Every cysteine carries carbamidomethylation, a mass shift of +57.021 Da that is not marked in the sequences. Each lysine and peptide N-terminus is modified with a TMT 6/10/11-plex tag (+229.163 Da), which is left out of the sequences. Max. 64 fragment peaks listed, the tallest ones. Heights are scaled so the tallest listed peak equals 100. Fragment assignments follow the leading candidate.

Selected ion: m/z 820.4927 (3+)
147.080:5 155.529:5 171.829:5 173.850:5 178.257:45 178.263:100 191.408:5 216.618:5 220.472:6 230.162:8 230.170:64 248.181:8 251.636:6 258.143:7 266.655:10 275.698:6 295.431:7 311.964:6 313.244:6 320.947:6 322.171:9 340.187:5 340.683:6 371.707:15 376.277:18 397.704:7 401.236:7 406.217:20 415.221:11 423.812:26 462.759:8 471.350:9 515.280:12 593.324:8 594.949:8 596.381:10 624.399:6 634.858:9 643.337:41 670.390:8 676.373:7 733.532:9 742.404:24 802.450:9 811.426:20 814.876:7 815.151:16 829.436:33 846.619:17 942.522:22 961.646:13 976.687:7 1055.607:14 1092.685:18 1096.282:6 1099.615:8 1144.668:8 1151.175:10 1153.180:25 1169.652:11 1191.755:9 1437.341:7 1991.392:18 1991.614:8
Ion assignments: 376.28: y1+ +K, 733.53: y2+ +K, 846.62: y3+ +L, 423.81: y3++, 961.65: y4+ +D, 1092.69: y5+ +M, 1191.76: y6+ +V, 596.38: y6++, 401.24: b3+ +GGG, 515.28: b4+ +N, 643.34: b5+ +Q, 742.40: b6+ +V, 829.44: b7+ +S, 942.52: b8+ +L, 1055.61: b9+ +L, 1169.65: b10+ +N, 811.43: b7-H2O+, 230.17: tag ion
Assignment: GGGNQVSLLNVVMDLKK - 99%
Modified residues: only the fixed ones
Chemical formula: C100[13C]12H194N25[15N]3O30S
Calculated mass: 2458.4550 Da
Precursor error: +0.5 ppm
Share of listed intensity explained: 42%
Cleavages seen: 14 of 16
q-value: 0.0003
Residues whose order the peaks leave open: G1-G3

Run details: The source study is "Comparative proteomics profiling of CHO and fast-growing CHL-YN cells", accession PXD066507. The sample analysed here came from Cricetulus griseus. The sample: tmt channels: CHO-K1-IgG cells, CHL-YN-IgG cells, lung tissue (triplicates); fraction: 23. For digestion, trypsin was used. Mass spectrometer: Orbitrap Fusion Lumos. Fragmentation method: HCD.